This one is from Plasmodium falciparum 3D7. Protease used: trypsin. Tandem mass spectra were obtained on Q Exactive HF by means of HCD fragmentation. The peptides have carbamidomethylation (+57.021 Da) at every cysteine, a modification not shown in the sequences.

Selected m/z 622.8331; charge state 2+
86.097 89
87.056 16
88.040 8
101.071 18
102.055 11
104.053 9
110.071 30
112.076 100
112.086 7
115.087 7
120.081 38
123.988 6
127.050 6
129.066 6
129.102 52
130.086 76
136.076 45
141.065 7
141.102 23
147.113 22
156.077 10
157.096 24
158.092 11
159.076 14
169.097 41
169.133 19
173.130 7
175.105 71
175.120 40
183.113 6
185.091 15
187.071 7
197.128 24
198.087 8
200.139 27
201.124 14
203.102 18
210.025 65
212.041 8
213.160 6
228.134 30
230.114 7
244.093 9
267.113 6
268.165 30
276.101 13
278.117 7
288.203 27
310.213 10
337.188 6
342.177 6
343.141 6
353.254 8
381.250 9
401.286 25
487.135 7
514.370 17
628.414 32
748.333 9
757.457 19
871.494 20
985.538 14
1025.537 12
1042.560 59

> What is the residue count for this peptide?
11 amino acid residues.

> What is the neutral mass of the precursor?
Using (m/z − 1.00728) × 2, the mass is 1243.652 Da.

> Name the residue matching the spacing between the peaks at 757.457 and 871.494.
The difference is 114.037, which corresponds to asparagine (N), residue mass 114.043.

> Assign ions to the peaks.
{"y1 +R": 175.120, "y2 +L": 288.203, "y3 +L": 401.286, "y4 +L": 514.370, "y5 +N": 628.414, "y6 +E": 757.457, "y7 +N": 871.494, "y8 +N": 985.538, "y9 +G": 1042.560, "b2 +TT": 203.102, "y1-NH3": 158.092, "y9-NH3": 1025.537, "b2-H2O": 185.091, "a2": 175.105, "Imm-L/I": 86.097, "Imm-N": 87.056, "Imm-E": 102.055, "Imm-R-NH3": 112.086}

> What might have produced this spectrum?
TTGNNENLLLR (confident)